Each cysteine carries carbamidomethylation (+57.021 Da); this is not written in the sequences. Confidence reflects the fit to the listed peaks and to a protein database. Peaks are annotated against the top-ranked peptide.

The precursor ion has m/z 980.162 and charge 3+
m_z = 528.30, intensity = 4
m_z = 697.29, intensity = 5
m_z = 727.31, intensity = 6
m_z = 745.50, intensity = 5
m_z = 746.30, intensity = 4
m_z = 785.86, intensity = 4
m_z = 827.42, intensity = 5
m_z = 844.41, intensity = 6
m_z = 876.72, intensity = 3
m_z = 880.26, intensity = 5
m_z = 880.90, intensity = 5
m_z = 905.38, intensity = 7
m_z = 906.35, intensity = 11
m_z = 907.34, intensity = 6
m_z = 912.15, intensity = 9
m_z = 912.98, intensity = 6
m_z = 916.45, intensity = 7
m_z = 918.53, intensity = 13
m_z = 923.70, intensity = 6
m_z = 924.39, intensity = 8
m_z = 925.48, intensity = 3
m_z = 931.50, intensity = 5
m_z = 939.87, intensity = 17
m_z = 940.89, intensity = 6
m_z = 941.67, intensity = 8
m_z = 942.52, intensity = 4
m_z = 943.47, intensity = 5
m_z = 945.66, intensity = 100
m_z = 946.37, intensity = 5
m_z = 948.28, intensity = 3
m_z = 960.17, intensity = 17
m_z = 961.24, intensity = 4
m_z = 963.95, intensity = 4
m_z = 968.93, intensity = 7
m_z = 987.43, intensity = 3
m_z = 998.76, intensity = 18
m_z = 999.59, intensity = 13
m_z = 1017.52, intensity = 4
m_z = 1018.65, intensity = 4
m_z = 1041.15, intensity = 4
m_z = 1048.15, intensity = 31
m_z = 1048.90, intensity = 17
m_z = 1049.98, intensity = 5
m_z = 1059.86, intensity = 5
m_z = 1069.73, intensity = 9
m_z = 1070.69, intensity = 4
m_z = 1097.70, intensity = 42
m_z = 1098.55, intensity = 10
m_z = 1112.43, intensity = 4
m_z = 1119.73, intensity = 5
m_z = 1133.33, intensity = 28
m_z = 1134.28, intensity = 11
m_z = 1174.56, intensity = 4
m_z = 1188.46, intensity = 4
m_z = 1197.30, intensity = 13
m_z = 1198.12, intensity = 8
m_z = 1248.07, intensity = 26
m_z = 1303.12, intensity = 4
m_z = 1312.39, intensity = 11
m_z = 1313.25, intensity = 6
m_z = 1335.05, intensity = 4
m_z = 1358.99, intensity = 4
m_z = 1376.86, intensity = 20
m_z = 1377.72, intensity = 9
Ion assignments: y18 2+ = 998.76 | y19 2+ = 1048.15 | y20 2+ = 1097.70 | y21 2+ = 1133.33 | y22 2+ = 1197.30 | y23 2+ = 1248.07 | y24 2+ = 1312.39 | y25 2+ = 1376.86 | y25 3+ = 918.53 | b8 = 844.41 | b9 = 943.47 | b5-H2O = 528.30 | b7-H2O = 727.31
Best candidate: SVEETQAVVDAGVYDLGENKVQEFLAK, probability 90%
Modifications: none | Elemental formula: C129H204N32O46 | Calculated mass: 2937.4607 Da | Bonds covered: 8 of 26 | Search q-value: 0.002 | Observed mass: 2937.464 Da | Residues whose order the peaks leave open: S1-V2, D10-K27

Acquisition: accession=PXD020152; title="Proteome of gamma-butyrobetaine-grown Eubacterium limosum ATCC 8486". The sample was taken from Eubacterium limosum. Proteome of Eubacterium limosum grown on gamma-butyrobetaine to identify enzymes for its demethylation. Four biological replicate cultures were analyzed; comparison to lactate-grown cells comes from earlier datasets. Sample conditions: strain: ATCC 8486; genome: CP019962.1; material: cells; treatment: gamma-butyrobetaine as growth substrate; dose: 50 mM; medium: defined anaerobic low salt medium. The protease used was trypsin. Analysis was carried out on Orbitrap Fusion. MS2 resolution: low (0.5 m/z tolerance).